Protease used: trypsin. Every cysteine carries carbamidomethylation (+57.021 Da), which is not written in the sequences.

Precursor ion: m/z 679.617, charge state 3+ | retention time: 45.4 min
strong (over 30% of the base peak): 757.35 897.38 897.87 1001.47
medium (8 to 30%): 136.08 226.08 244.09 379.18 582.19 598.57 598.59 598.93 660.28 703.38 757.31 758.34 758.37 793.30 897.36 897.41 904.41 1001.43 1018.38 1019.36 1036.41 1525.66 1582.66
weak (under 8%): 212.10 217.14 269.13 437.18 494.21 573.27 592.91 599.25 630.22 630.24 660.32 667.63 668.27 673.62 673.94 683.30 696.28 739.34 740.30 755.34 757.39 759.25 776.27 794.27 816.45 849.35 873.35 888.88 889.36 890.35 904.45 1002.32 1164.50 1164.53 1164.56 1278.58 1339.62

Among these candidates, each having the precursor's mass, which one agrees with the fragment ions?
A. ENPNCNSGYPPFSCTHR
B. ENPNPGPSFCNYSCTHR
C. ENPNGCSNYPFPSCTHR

C, ENPNGCSNYPFPSCTHR.

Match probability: 0.99
Peak assignments: 136.08 Imm-Y; 212.10 int(NP); 226.08 b2-H2O; 269.13 int(PNG); 379.18 y6^2; 437.18 b4-H2O; 494.21 b5-H2O; 573.27 y4; 598.59 y15^3; 598.93 y15^3+i; 660.28 y5; 673.62 prec-H2O^3; 673.94 prec-NH3^3; 683.30 y11^2; 739.34 y6-H2O; 757.35 y6; 888.88 y15-NH3^2; 897.38 y15^2; 904.41 y7; 1001.47 y8; 1018.38 b9-H2O; 1019.36 b9-NH3; 1164.53 y9; 1278.58 y10; 1582.66 y13